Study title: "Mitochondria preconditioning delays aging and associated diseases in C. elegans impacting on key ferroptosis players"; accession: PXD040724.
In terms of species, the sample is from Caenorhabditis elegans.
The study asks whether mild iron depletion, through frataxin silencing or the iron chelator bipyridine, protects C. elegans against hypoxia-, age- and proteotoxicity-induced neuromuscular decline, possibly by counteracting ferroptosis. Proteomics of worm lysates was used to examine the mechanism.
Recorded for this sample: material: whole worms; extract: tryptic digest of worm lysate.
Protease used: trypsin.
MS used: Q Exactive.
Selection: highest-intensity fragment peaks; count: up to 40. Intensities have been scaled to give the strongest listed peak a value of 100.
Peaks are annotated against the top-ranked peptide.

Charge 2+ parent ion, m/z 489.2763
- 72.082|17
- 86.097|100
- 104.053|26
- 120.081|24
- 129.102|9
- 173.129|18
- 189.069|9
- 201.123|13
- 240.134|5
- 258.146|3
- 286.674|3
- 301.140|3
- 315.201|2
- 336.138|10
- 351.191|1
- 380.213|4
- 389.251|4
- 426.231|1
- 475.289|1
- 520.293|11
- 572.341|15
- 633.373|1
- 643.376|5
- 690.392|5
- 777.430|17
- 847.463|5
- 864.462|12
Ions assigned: {"86.10": "immonium L/I", "104.05": "immonium M", "173.13": "a2", "777.43": "y7", "201.12": "b2", "864.46": "y8", "520.29": "y4", "690.39": "y6", "240.13": "internal-SGL-H2O", "380.21": "y7-H2O^2", "389.25": "y3", "258.15": "internal-SGL", "633.37": "y5"}
Call: ISSGLMLTR (confident, 99%)
Chemical formula: C41H76N12O13S
Monoisotopic mass: 976.5376 Da
Intensity explained: 68%
Bonds covered: 6 of 8
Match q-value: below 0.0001
From protein: Dimethylglycine dehydrogenase, mitochondrial (CELE_Y37E3.17, A0A486WWC6)
Residues: 540-548
Protein's organism: Caenorhabditis elegans
Neutral mass: 976.538 Da
Probably co-isolated: MGFAPSLQK/2 at m/z 489.76, with b2 189.07, b3 336.14, y4 475.29, y5 572.34, y6 643.38, y8 847.46